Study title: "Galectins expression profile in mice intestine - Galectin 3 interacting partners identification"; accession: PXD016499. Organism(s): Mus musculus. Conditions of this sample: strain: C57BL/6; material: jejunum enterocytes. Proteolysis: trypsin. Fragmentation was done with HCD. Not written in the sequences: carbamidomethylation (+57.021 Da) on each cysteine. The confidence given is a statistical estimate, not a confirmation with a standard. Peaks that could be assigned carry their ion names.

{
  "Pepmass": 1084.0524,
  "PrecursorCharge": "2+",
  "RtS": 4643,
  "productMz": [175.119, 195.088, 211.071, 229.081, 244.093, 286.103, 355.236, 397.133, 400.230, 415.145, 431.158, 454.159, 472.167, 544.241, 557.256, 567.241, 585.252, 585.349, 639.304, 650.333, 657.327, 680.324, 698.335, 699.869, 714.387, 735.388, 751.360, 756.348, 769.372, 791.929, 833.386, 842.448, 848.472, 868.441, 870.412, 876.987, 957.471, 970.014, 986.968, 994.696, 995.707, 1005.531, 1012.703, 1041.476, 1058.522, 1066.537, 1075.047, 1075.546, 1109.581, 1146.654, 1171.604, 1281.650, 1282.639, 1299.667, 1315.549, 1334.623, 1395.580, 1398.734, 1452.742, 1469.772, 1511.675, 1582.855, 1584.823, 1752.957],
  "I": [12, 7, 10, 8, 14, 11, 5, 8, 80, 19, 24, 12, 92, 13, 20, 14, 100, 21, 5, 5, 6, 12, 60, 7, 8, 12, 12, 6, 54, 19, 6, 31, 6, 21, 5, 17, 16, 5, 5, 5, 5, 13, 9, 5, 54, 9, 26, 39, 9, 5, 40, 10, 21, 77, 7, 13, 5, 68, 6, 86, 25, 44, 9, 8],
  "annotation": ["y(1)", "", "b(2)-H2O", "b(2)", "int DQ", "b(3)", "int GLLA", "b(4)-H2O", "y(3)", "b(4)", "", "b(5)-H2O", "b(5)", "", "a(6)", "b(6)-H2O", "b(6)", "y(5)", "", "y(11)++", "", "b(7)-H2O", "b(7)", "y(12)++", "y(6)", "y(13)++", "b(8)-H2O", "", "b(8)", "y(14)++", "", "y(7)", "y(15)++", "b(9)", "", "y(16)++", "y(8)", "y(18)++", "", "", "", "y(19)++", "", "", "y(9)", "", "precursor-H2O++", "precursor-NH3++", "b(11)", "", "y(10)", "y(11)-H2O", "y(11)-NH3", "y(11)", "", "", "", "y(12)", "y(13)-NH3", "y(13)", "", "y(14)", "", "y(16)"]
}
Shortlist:
1) [Acetyl]-DAGEGLLAVQITDQEGKPQR [0.45]
2) none of these [0.55]